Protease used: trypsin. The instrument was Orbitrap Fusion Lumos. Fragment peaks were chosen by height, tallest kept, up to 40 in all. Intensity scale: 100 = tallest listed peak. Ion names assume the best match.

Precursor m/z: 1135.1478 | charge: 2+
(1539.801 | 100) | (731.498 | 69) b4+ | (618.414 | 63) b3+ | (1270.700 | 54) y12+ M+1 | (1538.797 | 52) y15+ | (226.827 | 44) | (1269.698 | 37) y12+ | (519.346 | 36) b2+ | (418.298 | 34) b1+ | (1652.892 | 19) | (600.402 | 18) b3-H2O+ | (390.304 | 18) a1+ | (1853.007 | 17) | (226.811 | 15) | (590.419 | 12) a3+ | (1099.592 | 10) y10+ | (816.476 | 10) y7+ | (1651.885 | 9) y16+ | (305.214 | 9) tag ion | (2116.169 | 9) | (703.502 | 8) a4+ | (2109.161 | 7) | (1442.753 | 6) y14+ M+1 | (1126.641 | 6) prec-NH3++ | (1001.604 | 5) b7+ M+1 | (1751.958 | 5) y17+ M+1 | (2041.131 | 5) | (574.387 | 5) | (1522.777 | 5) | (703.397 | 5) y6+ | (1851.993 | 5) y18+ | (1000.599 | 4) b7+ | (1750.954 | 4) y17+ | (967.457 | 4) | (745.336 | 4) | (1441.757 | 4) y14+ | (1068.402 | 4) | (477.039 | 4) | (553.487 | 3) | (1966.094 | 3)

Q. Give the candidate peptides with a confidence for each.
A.
  [TMTpro]-LTVIPGDGIGPEIMAQVVR | confident, 99%